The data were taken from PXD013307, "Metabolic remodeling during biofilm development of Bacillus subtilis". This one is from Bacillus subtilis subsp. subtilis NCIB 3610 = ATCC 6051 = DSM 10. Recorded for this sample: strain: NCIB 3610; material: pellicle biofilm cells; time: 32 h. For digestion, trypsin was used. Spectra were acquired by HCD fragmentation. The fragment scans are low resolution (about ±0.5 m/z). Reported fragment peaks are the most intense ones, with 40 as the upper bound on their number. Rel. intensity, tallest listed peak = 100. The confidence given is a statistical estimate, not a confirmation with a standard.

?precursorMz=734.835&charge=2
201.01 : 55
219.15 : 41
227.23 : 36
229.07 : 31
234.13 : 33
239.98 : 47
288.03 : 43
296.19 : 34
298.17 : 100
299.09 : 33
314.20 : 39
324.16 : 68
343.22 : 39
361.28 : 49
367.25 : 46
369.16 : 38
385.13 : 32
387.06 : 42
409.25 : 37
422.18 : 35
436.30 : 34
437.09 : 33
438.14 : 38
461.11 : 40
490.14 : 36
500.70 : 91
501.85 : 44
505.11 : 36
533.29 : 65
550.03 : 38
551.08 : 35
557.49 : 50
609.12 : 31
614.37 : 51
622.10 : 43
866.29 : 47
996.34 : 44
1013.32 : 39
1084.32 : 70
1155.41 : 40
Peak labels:
y2: 234.13
y5: 609.12
y8: 866.29
y9: 1013.32
y10: 1084.32
y11: 1155.41
b2: 201.01
b3: 314.20
b4: 385.13
b5-18: 438.14
Putative peptide: EAIAAFAADEDMSK (confidence 0.99)
Formula: C62H97N15O24S | Calculated monoisotopic mass: 1467.6552 Da | Explained intensity: 24% | Bond coverage: 7 of 13 | Protein: Polyketide synthase PksL (pksL, Q05470) | Order not shown by the fragments: E1-A2, A7-D9, E10-M12, S13-K14